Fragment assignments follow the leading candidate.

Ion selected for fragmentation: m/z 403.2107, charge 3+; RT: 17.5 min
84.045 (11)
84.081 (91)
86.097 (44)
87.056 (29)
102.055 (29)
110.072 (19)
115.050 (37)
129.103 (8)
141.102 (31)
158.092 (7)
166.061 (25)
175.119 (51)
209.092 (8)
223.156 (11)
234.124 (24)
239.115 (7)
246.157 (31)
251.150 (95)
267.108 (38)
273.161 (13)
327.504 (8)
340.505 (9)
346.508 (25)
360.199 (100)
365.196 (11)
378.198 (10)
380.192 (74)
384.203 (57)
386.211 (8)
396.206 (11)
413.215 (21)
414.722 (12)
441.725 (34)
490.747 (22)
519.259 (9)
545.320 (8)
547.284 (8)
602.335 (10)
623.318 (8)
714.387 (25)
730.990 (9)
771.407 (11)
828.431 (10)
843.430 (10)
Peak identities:
m/z 175.12: y1
m/z 246.16: y2
m/z 360.20: y3
m/z 602.34: y4
m/z 828.43: y6
m/z 414.72: y6(2+)
m/z 251.15: b2
m/z 380.19: b3
m/z 158.09: y1-17
m/z 223.16: a2
m/z 239.12: HE-28 internal
m/z 267.11: HE internal
m/z 84.05: Imm-E-18
m/z 86.10: Imm-L/I
m/z 87.06: Imm-N
m/z 102.06: Imm-E
m/z 110.07: Imm-H
Call: LHEPEK(+114.04)NAR [99%]
Calculated mass: 1206.6105 Da
Precursor error: -0.2 ppm
Neutral mass: 1206.610 Da

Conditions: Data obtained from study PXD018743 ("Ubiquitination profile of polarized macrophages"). This one is from Mus musculus. Conditions of this sample: material: macrophages; treatment: lipopolysaccharide; extract: K-ε-GG ubiquitin remnant peptide enrichment. Protease: trypsin. Recorded with HCD fragmentation (instrument: Q Exactive).